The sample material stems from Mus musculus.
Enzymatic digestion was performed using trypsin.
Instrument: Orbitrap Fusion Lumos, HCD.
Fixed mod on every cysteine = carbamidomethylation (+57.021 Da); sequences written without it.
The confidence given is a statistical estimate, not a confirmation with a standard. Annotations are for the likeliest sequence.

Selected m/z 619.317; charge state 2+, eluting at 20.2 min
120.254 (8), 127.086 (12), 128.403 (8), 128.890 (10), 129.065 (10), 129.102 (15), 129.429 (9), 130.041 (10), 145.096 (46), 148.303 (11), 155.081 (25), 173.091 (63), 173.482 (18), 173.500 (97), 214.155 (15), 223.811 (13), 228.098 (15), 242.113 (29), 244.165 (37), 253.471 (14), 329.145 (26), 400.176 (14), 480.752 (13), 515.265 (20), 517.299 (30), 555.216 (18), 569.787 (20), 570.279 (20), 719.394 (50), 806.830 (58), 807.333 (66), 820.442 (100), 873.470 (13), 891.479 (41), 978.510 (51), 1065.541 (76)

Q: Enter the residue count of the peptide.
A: 13 residues long.

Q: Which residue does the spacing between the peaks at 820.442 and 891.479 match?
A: With a residue mass of 71.037, alanine (A) matches the gap of 71.037.

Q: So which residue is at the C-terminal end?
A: Lysine, K.

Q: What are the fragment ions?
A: {"244.165": "y2 +PK", "517.299": "y5 +ATT", "719.394": "y7 +TT", "820.442": "y8 +T", "891.479": "y9 +A", "978.510": "y10 +S", "1065.541": "y11 +S", "173.091": "b2 +AT", "129.102": "y1-H2O", "873.470": "y9-H2O", "480.752": "y10-H2O(2+)", "155.081": "b2-H2O", "242.113": "b3-H2O", "329.145": "b4-H2O", "145.096": "a2"}

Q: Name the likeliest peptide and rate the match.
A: ATSSATTTATTPK, probability 99%